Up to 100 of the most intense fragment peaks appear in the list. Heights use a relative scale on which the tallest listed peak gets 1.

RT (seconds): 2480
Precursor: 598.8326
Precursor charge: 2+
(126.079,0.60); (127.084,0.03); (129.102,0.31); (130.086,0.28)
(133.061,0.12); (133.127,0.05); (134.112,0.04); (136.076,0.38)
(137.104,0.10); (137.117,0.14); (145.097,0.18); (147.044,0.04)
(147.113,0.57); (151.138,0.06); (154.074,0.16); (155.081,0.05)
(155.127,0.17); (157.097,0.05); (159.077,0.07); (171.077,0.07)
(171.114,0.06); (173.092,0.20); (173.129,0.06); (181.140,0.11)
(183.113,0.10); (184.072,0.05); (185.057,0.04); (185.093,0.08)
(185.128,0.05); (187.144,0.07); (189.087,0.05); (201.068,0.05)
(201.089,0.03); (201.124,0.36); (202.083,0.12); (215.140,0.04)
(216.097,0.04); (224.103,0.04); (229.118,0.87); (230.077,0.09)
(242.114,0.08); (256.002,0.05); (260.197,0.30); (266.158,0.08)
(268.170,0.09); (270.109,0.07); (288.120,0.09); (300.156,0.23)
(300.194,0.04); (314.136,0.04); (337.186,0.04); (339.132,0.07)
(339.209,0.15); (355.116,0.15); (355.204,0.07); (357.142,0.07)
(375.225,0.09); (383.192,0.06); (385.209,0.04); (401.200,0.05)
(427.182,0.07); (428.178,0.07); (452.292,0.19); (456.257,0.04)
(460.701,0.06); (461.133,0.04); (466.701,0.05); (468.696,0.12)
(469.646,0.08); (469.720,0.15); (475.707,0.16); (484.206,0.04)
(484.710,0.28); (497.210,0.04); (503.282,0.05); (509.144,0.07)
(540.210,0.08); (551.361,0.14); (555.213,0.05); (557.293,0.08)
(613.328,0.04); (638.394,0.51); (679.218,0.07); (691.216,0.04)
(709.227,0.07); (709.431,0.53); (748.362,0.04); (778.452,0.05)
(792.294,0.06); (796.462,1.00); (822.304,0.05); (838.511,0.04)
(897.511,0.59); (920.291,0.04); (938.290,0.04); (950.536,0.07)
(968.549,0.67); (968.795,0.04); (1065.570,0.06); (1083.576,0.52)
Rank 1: IDATSASVLASR[Label:13C(6)]
Chance of being right: 99%
Calculated monoisotopic mass: 1195.6504 Da | Backbone bonds with an ion: 11 of 11 | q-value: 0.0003
Peak assignments: internal AT-CO 145.097, internal AT-H2O 155.081, internal SA 159.077, internal TS-H2O 171.077, internal AT 173.092, y1 181.140, internal LA 185.128, internal TS 189.087, a2 201.124, b2 229.118, y2 268.170, internal DAT-H2O 270.109, internal DAT 288.120, b3 300.156, internal SVL 300.194, y3 339.209, b4-H2O 383.192, b4 401.200, y4 452.292, y5 551.361, y6 638.394, y7 709.431, y8-H2O 778.452, y8 796.462, y9 897.511, y10-H2O 950.536, y10 968.549, y11-H2O 1065.570, y11 1083.576

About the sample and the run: Sampled organism(s): Homo sapiens. The peptides come from proteins digested with trypsin. Mass spectrometer Q Exactive Plus, fragmentation HCD.